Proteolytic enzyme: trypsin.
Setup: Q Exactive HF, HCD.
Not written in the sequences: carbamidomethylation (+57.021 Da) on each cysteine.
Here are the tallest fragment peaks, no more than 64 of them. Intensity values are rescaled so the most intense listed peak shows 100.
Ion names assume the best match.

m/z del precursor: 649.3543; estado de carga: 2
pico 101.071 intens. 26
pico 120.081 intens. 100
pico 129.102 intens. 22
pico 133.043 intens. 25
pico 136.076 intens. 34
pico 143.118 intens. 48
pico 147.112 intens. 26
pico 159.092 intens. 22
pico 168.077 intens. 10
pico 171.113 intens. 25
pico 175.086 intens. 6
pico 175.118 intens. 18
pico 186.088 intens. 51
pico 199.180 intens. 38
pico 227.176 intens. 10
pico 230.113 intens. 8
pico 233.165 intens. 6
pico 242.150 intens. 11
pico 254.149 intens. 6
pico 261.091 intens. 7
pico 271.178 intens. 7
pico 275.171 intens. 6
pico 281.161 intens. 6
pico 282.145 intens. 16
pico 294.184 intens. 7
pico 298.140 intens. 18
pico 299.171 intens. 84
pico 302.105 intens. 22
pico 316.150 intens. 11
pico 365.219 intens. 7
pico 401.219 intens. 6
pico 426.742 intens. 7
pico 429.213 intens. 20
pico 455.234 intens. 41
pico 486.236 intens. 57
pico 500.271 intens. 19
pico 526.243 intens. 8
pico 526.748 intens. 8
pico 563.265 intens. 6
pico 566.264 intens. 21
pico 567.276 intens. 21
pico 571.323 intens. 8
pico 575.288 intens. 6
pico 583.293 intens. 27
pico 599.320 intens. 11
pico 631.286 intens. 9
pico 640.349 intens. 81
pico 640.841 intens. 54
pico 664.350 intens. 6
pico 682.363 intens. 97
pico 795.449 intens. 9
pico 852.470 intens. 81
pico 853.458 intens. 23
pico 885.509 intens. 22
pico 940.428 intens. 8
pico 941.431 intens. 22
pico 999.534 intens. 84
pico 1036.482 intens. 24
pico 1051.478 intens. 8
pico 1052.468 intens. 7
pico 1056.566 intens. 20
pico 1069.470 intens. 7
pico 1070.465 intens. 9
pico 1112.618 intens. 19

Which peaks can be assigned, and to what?
mz,ion
101.071,a1
120.081,F immonium
129.102,y1-H2O
143.118,GL-CO internal
147.112,y1
168.077,b2-H2O
171.113,GL internal
186.088,b2
271.178,a3
281.161,b3-H2O
282.145,b3-NH3
299.171,b3
426.742,y9++
429.213,b4-NH3
455.234,y5
486.236,b5-NH3
500.271,y10++
566.264,y6-NH3
583.293,y6
599.320,b6-NH3
640.349,precursor-H2O++
640.841,precursor-NH3++
682.363,y7
795.449,y8
852.470,y9
999.534,y10
1112.618,y11

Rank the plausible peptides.
QGLFGIVQGGGHK
Probability: 99%
Other candidates: none close

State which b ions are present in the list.
b2 and b3.

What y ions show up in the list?
y1, y5, y6, y7, y8, y9, y10 and y11.

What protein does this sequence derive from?
Queuine tRNA-ribosyltransferase (tgt, A0A3Q8CJZ6, Liquorilactobacillus hordei), residues 186 to 198.

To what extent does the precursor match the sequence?
Expected m/z 649.3542; deviation +0.1 ppm.